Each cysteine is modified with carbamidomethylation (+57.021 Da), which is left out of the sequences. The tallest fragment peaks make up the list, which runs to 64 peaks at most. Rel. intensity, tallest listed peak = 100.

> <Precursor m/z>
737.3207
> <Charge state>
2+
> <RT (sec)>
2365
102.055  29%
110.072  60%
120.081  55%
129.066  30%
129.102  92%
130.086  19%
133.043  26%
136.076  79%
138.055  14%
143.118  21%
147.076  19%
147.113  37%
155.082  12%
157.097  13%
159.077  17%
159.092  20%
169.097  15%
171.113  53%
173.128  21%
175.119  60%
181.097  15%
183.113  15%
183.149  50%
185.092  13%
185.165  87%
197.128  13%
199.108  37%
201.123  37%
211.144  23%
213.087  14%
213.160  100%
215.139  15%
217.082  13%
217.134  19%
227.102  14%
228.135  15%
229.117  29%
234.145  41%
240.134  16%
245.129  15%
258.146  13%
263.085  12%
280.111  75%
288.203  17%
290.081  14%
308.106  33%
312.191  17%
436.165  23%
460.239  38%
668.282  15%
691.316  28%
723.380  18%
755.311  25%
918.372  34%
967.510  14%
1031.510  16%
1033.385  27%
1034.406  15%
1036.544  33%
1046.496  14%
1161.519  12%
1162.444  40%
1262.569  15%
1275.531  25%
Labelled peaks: y1 +R 175.12; y5 668.28; y6 +S 755.31; y7 +Y 918.37; y9 +ED 1162.44; y10 +L 1275.53; b2 +TP 199.11; b3 +L 312.19; b2-H2O 181.10; a2 171.11; imm(E) 102.06; imm(F) 120.08; imm(C(cam)) 133.04; imm(Y) 136.08
Peptide: TPLEDYSGECFR
Assignment confidence: high
Runners-up: none close
PTMs: only the fixed ones; Molecular formula: C63H92N16O23S; Precursor error: +1.8 ppm; Explained intensity: 28%; Bond coverage: 6 of 11; Protein's organism: Homo sapiens; Measured neutral mass: 1472.627 Da; Order not shown by the fragments: T1-P2, E4-D5, G8-F11
Probably co-isolated: LVTDQNISENWR/2 at m/z 737.87, with b2 213.16; y5 691.32; y8 1046.50; y9 1161.52; y10 1262.57

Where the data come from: Sample origin: Homo sapiens. Recorded for this sample: strain: UM-UC-3; material: cultured cells; genotype: HDAC5 overexpression (lentiviral); health: urothelial carcinoma; medium: DMEM GlutaMAX with 10% fetal calf serum. Digested with trypsin. Acquisition: HCD on Q Exactive.